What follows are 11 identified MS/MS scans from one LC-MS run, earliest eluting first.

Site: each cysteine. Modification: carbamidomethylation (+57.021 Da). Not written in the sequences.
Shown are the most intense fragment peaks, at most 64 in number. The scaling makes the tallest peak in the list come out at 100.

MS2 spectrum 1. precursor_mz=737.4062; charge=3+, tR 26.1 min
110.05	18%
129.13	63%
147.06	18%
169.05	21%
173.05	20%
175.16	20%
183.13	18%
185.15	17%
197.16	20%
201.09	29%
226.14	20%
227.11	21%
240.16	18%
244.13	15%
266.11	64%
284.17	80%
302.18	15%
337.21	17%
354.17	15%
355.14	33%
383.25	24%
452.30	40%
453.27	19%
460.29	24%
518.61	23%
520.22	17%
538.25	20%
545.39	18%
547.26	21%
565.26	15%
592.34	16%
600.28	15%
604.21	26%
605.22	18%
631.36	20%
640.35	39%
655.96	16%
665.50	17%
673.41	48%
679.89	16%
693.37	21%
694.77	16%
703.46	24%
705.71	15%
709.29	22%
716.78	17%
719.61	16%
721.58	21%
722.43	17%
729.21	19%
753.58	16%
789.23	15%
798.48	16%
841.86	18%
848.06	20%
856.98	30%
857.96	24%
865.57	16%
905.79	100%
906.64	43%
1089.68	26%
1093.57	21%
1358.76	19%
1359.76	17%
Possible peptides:
* VTTVPPEKPATPQKASATTASK (prob. 0.90)
PTMs: none; Cleavages seen: 8 of 21
Matched peaks: 129.13: y1-H2O; 147.06: y1; 173.05: a2; 183.13: b2-H2O; 201.09: b2; 284.17: b3-H2O; 302.18: b3; 383.25: b4-H2O; 545.39: y11++; 604.21: y18+++; 631.36: y13++; 679.89: y14++; 856.98: y17++; 905.79: y18++; 1089.68: y11; 1358.76: y14; 1359.76: y14 13C

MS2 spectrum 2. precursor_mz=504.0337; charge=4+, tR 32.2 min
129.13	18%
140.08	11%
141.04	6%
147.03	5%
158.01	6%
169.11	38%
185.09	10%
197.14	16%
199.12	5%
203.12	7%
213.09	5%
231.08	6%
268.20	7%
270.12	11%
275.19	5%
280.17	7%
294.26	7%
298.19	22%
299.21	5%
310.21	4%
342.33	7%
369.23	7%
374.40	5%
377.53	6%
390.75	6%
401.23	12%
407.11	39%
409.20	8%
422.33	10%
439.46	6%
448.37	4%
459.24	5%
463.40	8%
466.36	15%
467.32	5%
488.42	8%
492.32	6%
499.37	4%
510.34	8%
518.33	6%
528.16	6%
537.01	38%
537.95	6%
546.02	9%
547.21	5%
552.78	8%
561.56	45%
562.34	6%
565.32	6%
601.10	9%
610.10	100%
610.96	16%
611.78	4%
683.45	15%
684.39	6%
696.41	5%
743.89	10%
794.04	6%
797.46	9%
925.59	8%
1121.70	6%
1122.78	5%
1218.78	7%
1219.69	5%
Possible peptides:
* ETPVTPAVPPVKNPSSHKK (prob. 0.99)
PTMs: none; Cleavages seen: 12 of 18
Matched peaks: 129.13: y1-H2O; 147.03: y1; 203.12: a2; 213.09: b2-H2O; 231.08: b2; 275.19: y2; 310.21: b3-H2O; 407.11: y11+++; 409.20: b4-H2O; 463.40: y8++; 499.37: y4; 510.34: b5-H2O; 528.16: b5; 561.56: y10++; 601.10: y11-H2O++; 610.10: y11++; 683.45: y6; 684.39: y6 13C; 696.41: b7; 743.89: y14++; 794.04: y15++; 797.46: y7; 925.59: y8; 1121.70: y10; 1122.78: y10 13C; 1218.78: y11; 1219.69: y11 13C

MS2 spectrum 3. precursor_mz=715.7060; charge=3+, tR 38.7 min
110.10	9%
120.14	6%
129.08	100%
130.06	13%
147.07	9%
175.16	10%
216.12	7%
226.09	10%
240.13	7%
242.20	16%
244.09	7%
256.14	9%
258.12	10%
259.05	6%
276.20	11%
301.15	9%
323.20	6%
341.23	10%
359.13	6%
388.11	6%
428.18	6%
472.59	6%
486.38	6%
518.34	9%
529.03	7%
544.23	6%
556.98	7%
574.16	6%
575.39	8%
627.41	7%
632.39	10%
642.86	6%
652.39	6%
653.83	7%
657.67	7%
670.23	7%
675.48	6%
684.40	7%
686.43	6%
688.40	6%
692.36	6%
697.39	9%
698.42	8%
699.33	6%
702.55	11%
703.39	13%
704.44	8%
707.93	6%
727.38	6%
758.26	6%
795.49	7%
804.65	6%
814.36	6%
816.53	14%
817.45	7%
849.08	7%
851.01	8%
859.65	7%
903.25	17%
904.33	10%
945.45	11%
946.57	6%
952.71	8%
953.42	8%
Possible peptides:
* LKVSQADESNKEIANLEEK (prob. 0.99)
PTMs: none; Cleavages seen: 13 of 18
Matched peaks: 129.08: y1-H2O; 147.07: y1; 242.20: b2; 258.12: y2-H2O; 276.20: y2; 341.23: b3; 518.34: y4; 627.41: b6; 632.39: y5; 702.55: y12++; 703.39: y6; 795.49: y14++; 816.53: y7; 817.45: y7 13C; 859.65: y15++; 903.25: y16++; 945.45: y8; 946.57: y8 13C; 952.71: y17++

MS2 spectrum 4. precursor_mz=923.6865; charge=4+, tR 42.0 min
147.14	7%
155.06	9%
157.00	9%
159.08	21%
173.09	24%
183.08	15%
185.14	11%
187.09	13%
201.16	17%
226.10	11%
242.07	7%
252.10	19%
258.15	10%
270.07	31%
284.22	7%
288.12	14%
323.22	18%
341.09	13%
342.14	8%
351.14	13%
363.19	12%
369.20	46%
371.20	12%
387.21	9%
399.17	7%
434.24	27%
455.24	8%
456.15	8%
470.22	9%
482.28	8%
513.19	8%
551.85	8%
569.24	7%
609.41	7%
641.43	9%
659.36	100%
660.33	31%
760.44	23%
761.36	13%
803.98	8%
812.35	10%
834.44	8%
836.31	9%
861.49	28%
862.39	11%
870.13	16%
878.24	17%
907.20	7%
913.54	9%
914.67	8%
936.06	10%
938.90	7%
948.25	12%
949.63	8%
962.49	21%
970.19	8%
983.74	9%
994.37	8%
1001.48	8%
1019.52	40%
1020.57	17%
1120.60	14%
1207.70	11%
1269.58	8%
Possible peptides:
* EASVLSPTATSSGKDSHISPVSDACSTGTTTPQASEK (prob. 0.90)
PTMs: only the fixed ones; Cleavages seen: 14 of 36
Matched peaks: 147.14: y1; 173.09: a2; 183.08: b2-H2O; 201.16: b2; 258.15: y2-H2O; 270.07: b3-H2O; 288.12: b3; 363.19: y3; 369.20: b4-H2O; 387.21: b4; 434.24: y4; 482.28: b5-H2O; 569.24: b6-H2O; 641.43: y6-H2O; 659.36: y6; 660.33: y6 13C; 760.44: y7; 761.36: y7 13C; 861.49: y8; 862.39: y8 13C; 962.49: y9; 970.19: y29+++; 1001.48: y10-H2O; 1019.52: y10; 1020.57: y10 13C; 1120.60: y11; 1207.70: y12

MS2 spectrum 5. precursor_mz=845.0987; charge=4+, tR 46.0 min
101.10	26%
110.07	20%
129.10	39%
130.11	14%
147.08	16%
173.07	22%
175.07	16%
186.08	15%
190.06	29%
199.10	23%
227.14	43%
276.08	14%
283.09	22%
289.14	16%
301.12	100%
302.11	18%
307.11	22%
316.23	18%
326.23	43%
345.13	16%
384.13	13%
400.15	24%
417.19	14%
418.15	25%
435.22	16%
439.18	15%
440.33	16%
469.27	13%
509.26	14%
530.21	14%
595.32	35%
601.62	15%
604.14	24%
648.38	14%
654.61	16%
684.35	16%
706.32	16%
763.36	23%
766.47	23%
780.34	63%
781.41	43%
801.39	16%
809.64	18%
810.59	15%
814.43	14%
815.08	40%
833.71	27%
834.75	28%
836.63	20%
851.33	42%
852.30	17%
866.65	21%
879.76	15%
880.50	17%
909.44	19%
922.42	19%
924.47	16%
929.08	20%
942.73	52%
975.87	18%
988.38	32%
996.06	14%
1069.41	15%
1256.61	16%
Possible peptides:
* DGQVPEVLGCGCDPHGSISSQCDAAGQCQCK (prob. 0.90)
PTMs: only the fixed ones; Cleavages seen: 11 of 30
Matched peaks: 110.07: immonium H; 129.10: y1-H2O; 147.08: y1; 173.07: b2; 283.09: b3-H2O; 289.14: y2-H2O; 301.12: b3; 307.11: y2; 400.15: b4; 417.19: y3-H2O; 418.15: y3-NH3; 435.22: y3; 469.27: a5; 595.32: y4; 706.32: y5-NH3; 780.34: y6; 851.33: y7; 852.30: y7 13C; 922.42: y8; 996.06: y18++; 1069.41: y29+++

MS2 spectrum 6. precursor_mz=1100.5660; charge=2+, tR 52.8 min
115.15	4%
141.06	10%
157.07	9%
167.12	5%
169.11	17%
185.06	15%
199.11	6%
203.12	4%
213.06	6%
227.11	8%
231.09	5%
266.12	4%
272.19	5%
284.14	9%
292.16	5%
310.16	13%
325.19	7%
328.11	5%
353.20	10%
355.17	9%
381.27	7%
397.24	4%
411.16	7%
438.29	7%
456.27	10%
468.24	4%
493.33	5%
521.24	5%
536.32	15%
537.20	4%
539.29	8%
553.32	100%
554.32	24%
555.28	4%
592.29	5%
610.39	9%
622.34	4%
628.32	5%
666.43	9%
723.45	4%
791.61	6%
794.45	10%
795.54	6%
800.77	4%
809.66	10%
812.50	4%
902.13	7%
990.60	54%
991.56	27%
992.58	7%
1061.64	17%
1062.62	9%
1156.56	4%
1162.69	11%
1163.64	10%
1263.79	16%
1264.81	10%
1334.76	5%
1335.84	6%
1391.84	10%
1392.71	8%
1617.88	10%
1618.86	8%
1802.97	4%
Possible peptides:
* ETPAPSPEGATTAPVQIPPSPR (prob. 0.99)
PTMs: none; Cleavages seen: 14 of 21
Matched peaks: 157.07: y1-H2O; 203.12: a2; 213.06: b2-H2O; 231.09: b2; 272.19: y2; 310.16: b3-H2O; 328.11: b3; 381.27: b4-H2O; 438.29: y4-H2O; 456.27: y4; 468.24: a5; 536.32: y5-NH3; 537.20: y5-NH3 13C; 553.32: y5; 554.32: y5 13C; 666.43: y6; 794.45: y7; 795.54: y7 13C; 809.66: y16++; 990.60: y9; 991.56: y9 13C; 1061.64: y10; 1062.62: y10 13C; 1162.69: y11; 1163.64: y11 13C; 1263.79: y12; 1264.81: y12 13C; 1334.76: y13; 1391.84: y14; 1392.71: y14 13C; 1617.88: y16; 1618.86: y16 13C

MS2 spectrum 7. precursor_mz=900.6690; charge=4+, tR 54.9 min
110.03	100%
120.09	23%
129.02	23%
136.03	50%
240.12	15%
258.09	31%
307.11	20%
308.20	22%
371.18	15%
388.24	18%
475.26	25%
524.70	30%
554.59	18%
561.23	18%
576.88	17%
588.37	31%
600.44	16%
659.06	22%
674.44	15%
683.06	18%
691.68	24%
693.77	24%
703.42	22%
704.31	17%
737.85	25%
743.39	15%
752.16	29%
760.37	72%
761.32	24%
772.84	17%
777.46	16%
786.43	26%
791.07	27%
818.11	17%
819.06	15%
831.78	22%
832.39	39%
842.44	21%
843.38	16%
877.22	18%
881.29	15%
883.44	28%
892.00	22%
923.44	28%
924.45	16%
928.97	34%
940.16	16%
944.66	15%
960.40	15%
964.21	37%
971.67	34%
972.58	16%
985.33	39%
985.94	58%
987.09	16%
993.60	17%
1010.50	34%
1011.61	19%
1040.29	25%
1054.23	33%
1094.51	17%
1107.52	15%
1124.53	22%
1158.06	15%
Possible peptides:
* RESEKENYLSEHCPPLHIPGSM(+15.99)SEVQELCK (prob. 0.90)
PTMs: oxidation on M22; Cleavages seen: 6 of 29
Matched peaks: 110.03: immonium H; 129.02: a1 or y1-H2O; 136.03: immonium Y; 258.09: a2; 307.11: y2; 752.16: b12++; 831.78: b13++; 928.97: b15++; 985.94: b16++; 1054.23: b17++

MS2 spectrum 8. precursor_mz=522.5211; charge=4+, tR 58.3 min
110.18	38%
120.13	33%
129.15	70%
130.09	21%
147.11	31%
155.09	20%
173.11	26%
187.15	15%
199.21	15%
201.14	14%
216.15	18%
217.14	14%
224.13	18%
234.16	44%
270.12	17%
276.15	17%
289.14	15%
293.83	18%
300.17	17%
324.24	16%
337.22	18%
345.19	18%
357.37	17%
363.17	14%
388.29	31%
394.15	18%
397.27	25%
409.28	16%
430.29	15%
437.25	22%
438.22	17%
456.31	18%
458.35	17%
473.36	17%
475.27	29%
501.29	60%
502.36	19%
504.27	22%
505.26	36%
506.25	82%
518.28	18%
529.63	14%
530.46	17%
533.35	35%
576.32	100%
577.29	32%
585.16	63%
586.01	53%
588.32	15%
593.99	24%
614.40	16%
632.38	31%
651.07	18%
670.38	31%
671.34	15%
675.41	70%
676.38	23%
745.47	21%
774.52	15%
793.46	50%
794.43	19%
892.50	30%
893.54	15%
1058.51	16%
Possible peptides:
* CKVLISSLQDCLHGIESK (prob. 0.99)
PTMs: only the fixed ones; Cleavages seen: 11 of 17
Matched peaks: 110.18: immonium H; 129.15: y1-H2O; 147.11: y1; 216.15: y2-H2O; 234.16: y2; 289.14: b2; 345.19: y3-H2O; 363.17: y3; 388.29: b3; 501.29: b4; 502.36: b4 13C; 529.63: y9++ or y14+++; 533.35: y5; 593.99: y10++; 614.40: b5; 670.38: y6; 671.34: y6 13C; 1058.51: y9

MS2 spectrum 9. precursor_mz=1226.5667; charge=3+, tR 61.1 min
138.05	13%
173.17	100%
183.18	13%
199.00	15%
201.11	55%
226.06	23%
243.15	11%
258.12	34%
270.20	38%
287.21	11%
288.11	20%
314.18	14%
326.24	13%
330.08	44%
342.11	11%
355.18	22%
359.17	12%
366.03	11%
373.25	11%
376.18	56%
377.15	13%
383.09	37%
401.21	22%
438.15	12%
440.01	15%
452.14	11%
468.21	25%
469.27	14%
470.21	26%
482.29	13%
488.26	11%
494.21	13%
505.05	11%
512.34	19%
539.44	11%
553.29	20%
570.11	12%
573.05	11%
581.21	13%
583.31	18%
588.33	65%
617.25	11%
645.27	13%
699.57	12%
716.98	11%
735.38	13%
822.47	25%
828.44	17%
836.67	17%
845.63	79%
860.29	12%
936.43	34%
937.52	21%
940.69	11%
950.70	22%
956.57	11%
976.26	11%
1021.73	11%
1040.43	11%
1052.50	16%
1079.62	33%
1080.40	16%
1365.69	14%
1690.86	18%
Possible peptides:
* SISLEAVGSAGCEM(+15.99)LPCPIPQVGKEDNSFPDNSR (prob. 0.90)
PTMs: oxidation on M14; Cleavages seen: 11 of 33
Matched peaks: 173.17: a2; 183.18: b2-H2O; 201.11: b2; 270.20: b3-H2O; 288.11: b3; 359.17: y3-NH3; 373.25: a4; 376.18: y3; 377.15: y3 13C; 401.21: b4; 512.34: b5-H2O; 583.31: b6-H2O; 588.33: y5; 735.38: y6; 822.47: y7; 845.63: y15++; 936.43: y8; 937.52: y8 13C; 950.70: y17++; 1365.69: y12

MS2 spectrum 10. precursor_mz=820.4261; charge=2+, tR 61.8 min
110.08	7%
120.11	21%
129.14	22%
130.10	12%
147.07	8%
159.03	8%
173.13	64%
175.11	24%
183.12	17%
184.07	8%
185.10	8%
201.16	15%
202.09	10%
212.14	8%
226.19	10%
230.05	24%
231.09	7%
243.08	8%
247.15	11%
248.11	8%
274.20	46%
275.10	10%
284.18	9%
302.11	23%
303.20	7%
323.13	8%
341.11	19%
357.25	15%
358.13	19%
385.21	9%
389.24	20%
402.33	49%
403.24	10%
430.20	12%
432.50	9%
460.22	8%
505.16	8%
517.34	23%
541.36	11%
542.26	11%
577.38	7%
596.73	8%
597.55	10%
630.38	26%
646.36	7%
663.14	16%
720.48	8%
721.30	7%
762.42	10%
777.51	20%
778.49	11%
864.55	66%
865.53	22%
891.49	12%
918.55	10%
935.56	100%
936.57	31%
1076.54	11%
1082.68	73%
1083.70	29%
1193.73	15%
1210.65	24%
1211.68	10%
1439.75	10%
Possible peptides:
* ATAADSLFDRQGFLK (prob. 0.98)
PTMs: none; Cleavages seen: 6 of 14
Matched peaks: 120.11: immonium F; 129.14: y1-H2O; 147.07: y1; 173.13: b2; 226.19: b3-H2O; 389.24: y3-H2O; 402.33: a5; 430.20: b5; 432.50: y7++; 517.34: b6; 630.38: b7; 777.51: b8; 778.49: b8 13C; 1193.73: y10-NH3; 1210.65: y10; 1211.68: y10 13C

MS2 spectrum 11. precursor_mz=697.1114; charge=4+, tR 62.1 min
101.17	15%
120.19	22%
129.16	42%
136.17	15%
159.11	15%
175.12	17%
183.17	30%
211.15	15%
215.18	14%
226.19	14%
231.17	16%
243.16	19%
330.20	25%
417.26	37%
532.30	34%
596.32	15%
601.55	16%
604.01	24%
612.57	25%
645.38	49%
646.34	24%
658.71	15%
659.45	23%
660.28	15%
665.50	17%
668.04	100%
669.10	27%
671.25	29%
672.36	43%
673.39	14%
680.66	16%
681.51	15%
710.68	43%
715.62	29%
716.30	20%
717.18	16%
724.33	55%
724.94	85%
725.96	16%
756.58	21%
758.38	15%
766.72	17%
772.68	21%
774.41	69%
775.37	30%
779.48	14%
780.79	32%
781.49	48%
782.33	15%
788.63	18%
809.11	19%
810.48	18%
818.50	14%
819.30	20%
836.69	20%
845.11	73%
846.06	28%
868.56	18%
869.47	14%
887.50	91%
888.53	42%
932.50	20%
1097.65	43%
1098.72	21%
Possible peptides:
* SNQTNHKPSPDQIIQPLLELDQNR (prob. 0.99)
PTMs: none; Cleavages seen: 14 of 23
Matched peaks: 175.12: y1; 330.20: b3; 417.26: y3; 532.30: y4; 596.32: b16+++; 604.01: b11++; 645.38: y5; 646.34: y5 13C; 668.04: b12++; 715.62: b13-H2O++; 724.33: b13++; 774.41: y6; 775.37: y6 13C; 780.79: b14++; 810.48: b7; 845.11: b15++; 887.50: y7; 888.53: y7 13C; 1097.65: y9; 1098.72: y9 13C

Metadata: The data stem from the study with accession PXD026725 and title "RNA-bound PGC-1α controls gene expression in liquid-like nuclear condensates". Origin (species): Mus musculus. The study asks how the C-terminal domain of the transcriptional coactivator PGC-1α binds RNA and assembles protein complexes in muscle cells. Recombinant His-tagged PGC-1α CTD was used to pull down interacting proteins from C2C12 myotube nuclear extracts, with or without RNase treatment, against no-bait controls; TMT proteomics was also performed. Digestion: trypsin. Low-resolution MS/MS; allow 0.5 m/z on fragment masses.